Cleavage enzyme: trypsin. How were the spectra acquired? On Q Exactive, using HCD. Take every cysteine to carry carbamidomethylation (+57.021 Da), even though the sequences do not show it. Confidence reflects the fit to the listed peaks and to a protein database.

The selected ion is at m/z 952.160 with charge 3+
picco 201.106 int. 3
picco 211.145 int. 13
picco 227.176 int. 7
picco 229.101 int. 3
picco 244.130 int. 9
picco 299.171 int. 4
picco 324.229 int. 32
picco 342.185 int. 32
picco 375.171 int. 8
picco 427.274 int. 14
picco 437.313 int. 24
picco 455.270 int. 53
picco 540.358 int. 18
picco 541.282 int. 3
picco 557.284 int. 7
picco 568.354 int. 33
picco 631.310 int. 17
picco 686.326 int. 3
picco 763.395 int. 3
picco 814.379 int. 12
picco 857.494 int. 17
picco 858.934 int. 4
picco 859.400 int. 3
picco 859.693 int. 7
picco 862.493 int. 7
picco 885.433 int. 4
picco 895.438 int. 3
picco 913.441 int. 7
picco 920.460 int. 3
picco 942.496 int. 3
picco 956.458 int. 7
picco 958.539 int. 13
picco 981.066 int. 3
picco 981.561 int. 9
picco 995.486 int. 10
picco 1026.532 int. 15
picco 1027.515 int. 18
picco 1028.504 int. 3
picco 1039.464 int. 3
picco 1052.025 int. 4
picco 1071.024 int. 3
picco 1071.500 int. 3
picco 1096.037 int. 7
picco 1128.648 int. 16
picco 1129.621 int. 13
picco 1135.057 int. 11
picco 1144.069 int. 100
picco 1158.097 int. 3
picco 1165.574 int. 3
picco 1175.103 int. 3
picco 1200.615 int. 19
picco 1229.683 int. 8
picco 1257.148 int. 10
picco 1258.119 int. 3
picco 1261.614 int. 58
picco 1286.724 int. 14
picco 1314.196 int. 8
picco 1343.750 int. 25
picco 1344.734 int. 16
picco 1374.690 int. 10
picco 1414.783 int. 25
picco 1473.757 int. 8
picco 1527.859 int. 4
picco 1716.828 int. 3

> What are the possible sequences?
{"MPILIPSLSWGGEVIPHAAAQEHSWK": "99%"}

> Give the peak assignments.
mz,ion
201.11,a2
211.15,int(PI)
227.18,int(IL)
229.10,b2
324.23,int(PIL)
342.19,b3
427.27,a4
437.31,int(PILI)
455.27,b4
540.36,a5
557.28,y4
568.35,b5
631.31,y11++
686.33,y5
814.38,y6
858.93,y16++
885.43,y7
956.46,y8
995.49,y18++
1052.03,y19++
1135.06,y21-H2O++
1144.07,y21++
1200.62,y22++
1257.15,y23++
1261.61,y11
1374.69,y12
1473.76,y13
1716.83,y16

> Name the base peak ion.
mz=1144.069; ion=y21++; description=the last 21 residues (PSLSWGGEVIPHAAAQEHSWK), charge 2+